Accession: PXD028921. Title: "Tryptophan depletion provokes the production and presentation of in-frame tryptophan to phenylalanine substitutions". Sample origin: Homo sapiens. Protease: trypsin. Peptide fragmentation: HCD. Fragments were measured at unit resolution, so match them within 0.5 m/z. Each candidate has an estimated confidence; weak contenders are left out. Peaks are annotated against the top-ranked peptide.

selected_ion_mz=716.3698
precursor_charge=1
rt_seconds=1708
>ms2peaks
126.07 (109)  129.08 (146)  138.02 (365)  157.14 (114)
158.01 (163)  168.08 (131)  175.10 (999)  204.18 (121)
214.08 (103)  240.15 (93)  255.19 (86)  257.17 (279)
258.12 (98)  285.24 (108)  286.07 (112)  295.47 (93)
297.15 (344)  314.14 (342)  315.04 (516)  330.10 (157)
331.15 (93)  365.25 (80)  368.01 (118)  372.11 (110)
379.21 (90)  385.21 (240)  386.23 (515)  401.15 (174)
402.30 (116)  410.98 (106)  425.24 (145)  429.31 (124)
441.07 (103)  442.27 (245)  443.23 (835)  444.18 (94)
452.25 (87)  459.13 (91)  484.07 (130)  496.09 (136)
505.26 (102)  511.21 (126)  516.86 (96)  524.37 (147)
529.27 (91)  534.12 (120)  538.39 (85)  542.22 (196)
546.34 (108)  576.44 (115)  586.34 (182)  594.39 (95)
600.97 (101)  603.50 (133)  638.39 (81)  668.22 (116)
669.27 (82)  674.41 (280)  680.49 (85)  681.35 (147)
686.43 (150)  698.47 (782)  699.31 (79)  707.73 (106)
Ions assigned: y1+ +R 175.10, y6+ 546.34, b4+ 315.04, b5+ +A 386.23, b6+ +G 443.23, b7+ +V 542.22, y1-H2O+ 157.14, y2-NH3+ 257.17, y3-NH3+ 314.14, b4-H2O+ 297.15, b6-H2O+ 425.24, precursor-H2O+ 698.47, b6+ isotope 444.18
Proposed sequence: (+42.01)-AGSGAGVR 0.99
Modifications: acetylation on the N-terminus | Calculated monoisotopic mass: 715.3613 Da | Error: +1.7 ppm | Cleavages seen: 5 of 7 | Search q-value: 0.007 | Source protein: DNA-dependent protein kinase catalytic subunit (PRKDC, P78527) | Position in protein: 2-9 | Measured neutral mass: 715.363 Da | Stretches of unproven order: A1-G2, S3-G4